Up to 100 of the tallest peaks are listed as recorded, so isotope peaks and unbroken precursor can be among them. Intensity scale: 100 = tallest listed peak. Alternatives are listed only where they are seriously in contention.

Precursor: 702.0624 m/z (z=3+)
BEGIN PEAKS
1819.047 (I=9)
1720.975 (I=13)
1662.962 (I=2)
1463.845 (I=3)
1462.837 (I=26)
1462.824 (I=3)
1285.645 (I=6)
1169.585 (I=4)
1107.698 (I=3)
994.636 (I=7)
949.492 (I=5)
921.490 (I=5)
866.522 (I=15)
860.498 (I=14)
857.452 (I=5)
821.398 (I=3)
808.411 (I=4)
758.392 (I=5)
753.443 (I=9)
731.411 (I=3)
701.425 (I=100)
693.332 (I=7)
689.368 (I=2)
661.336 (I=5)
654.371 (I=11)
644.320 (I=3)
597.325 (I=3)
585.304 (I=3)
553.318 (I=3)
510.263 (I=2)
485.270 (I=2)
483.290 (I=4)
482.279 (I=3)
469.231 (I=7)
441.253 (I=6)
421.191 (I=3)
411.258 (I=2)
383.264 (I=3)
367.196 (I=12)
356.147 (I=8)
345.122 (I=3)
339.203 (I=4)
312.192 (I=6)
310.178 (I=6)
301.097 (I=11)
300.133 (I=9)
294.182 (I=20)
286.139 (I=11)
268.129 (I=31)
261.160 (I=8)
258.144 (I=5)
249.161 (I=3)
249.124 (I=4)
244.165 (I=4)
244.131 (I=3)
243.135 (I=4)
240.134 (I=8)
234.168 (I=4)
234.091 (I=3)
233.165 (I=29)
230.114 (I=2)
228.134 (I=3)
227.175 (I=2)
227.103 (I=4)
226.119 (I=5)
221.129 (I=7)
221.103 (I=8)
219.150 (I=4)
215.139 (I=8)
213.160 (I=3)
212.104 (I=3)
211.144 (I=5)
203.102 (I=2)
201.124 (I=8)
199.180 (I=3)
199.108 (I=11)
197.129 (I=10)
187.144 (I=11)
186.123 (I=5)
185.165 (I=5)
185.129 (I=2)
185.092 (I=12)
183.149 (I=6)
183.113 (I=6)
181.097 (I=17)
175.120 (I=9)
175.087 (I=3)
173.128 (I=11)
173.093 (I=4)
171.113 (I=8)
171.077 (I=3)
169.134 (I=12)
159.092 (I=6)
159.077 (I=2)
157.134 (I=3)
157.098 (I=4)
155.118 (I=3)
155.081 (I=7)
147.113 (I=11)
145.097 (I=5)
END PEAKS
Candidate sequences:
1. [+42.0106]-AATVGSLPEELKLVTAAHVR (99%)
Chemical formula: C93H158N26O29 | Theoretical neutral mass: 2103.1688 Da | Error: -1.6 ppm | Explained intensity: 29% | Precursor neutral mass: 2103.165 Da | Residues whose order the peaks leave open: A1-A2, S6-L7, P8-E10, A17-V19
Interpreted peaks: a2 at 157.098, y1 at 175.120, b2 at 185.092, internal-VGS-H2O at 226.119, internal-VGS at 244.131, a3 at 258.144, b3-H2O at 268.129, b3 at 286.139, internal-PEE at 356.147, b4-H2O at 367.196, internal-LPEE at 469.231, y4 at 482.279, y5 at 553.318, internal-PEELK at 597.325, y6 at 654.371, y7 at 753.443, y16++ at 860.498, y8 at 866.522, y9 at 994.636, y10 at 1107.698, y13 at 1462.837, y13 isotope at 1463.845, y15 at 1662.962, y17 at 1819.047

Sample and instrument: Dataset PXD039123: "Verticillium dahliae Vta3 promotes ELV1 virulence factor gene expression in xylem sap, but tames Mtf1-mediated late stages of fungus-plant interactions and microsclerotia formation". The sample is from Verticillium dahliae JR2. Experimental condition: strain: JR2; material: mycelium; medium: potato dextrose medium; time: 5 days growth; extract: GFP-Trap pull-down eluate. Proteolytic enzyme: trypsin. Tandem mass spectra were obtained on Q Exactive HF. Peaks come from MaxQuant's processed lists, in which most multiply charged fragments are given as 1+.